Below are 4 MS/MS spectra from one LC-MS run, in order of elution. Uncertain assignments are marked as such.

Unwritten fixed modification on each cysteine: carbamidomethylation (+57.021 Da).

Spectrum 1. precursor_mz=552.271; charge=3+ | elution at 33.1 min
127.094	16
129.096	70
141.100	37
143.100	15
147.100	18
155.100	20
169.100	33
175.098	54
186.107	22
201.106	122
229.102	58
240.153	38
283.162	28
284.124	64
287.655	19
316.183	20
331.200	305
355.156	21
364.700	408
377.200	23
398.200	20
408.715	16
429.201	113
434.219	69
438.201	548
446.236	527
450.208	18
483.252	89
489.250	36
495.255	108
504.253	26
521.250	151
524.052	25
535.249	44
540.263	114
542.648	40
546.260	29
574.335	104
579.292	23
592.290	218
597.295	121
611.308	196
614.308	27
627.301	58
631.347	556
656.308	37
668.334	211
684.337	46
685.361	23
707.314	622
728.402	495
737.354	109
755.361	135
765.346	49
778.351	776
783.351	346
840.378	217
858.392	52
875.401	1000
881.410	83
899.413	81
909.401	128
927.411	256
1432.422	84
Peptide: no reliable match

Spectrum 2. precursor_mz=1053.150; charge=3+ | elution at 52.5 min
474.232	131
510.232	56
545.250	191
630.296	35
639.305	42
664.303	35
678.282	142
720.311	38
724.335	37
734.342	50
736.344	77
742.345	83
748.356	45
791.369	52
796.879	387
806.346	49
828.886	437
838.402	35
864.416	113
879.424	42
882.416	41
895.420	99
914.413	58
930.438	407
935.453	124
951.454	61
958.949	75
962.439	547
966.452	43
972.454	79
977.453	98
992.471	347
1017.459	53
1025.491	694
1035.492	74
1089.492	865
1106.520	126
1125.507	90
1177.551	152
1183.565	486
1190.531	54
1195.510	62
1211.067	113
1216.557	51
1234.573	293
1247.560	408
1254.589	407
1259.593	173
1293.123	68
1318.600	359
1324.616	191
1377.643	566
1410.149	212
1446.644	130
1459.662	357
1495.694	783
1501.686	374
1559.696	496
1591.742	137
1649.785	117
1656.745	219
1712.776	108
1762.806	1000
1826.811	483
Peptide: GGAGPP(ox)GPEGGKGAAGPP(ox)GPP(ox)GAAGTP(ox)GLQGM(ox)P(ox)GER
Confidence: very low
Competing matches: none close
Fragment assignments: 474.23 (y4), 510.23 (b7), 545.25 (y10^2), 678.28 (y6), 742.35 (b19-H2O^2), 791.37 (b20-NH3^2), 796.88 (y17-CH4SO^2), 806.35 (y7), 828.89 (y17^2), 930.44 (y20-CH4SO^2), 962.44 (y20^2), 1017.46 (b13-H2O), 1025.49 (y10-CH4SO), 1035.49 (b13), 1089.49 (y10), 1106.52 (b14), 1177.55 (b15), 1183.57 (y12-CH4SO), 1190.53 (y11), 1216.56 (b16-H2O), 1234.57 (b16), 1247.56 (y12), 1318.60 (y13), 1324.62 (y29^2), 1446.64 (y15), 1495.69 (y16-CH4SO), 1501.69 (b19), 1559.70 (y16), 1649.79 (y18-CH4SO), 1656.75 (y17), 1826.81 (y19)

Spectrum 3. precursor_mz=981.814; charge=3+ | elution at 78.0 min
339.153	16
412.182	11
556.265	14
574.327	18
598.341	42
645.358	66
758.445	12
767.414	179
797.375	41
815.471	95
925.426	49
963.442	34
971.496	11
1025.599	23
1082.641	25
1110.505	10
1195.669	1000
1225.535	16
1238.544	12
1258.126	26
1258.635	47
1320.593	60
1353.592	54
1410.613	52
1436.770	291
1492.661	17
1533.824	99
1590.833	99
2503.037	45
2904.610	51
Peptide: GDAGQP(ox)GEKGSPGAQGPP(ox)GAP(ox)GPLGIAGITGAR
Confidence: very low
Competing matches: GDAGQPGEKGSP(ox)GAQGPP(ox)GAP(ox)GPLGIAGITGAR (very low)
Too few site-determining ions to place the modification firmly.
Fragment assignments under the best match: 412.18 (internal P(ox)GAP(ox)G), 574.33 (y6), 598.34 (y13^2), 645.36 (y7), 758.45 (y8), 767.41 (y17^2), 815.47 (y9), 1025.60 (y11), 1195.67 (y13), 1225.54 (b14), 1258.13 (y28^2), 1258.64 (y28^2 M+1), 1353.59 (b15), 1410.61 (b16), 1436.77 (y16), 1533.82 (y17), 1590.83 (y18)

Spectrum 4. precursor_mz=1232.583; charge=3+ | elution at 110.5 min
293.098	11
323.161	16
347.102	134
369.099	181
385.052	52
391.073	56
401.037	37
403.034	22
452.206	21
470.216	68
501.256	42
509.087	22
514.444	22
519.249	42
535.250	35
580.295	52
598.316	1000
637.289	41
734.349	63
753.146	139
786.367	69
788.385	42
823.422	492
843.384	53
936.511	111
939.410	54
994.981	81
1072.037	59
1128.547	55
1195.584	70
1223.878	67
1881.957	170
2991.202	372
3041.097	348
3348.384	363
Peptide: TGDAGPVGP(ox)P(ox)GPPGPPGP(ox)PGPPSAGFDFSFLPQPPQEK
Confidence: very low
Competing matches: TGDAGPVGP(ox)PGPP(ox)GPPGP(ox)PGPPSAGFDFSFLPQPPQEK (very low); TGDAGPVGP(ox)PGPPGPP(ox)GP(ox)PGPPSAGFDFSFLPQPPQEK (very low)
Too few site-determining ions to place the modification firmly.
Fragment assignments under the best match: 501.26 (y4), 535.25 (internal P(ox)P(ox)GPPG), 580.30 (y5-H2O), 598.32 (y5), 637.29 (b8-H2O), 823.42 (y7), 936.51 (y8), 994.98 (y18^2), 1072.04 (y20^2), 1128.55 (y21^2)

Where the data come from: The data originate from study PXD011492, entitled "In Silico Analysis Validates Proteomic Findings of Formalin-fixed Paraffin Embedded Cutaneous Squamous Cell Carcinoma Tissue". The material is from Homo sapiens. The study profiles the proteome of cutaneous squamous cell carcinoma against normal skin using formalin-fixed paraffin-embedded, laser-capture microdissected tissue. Tumor and matched normal skin from the same patients were analysed by label-free LC-MS/MS, and the altered proteins were checked against public protein and gene expression databases. Conditions of this sample: material: skin tissue, formalin-fixed paraffin-embedded, laser-capture microdissected; clinical group: normal skin. Proteolysis was carried out with trypsin. Instrument | LTQ Orbitrap.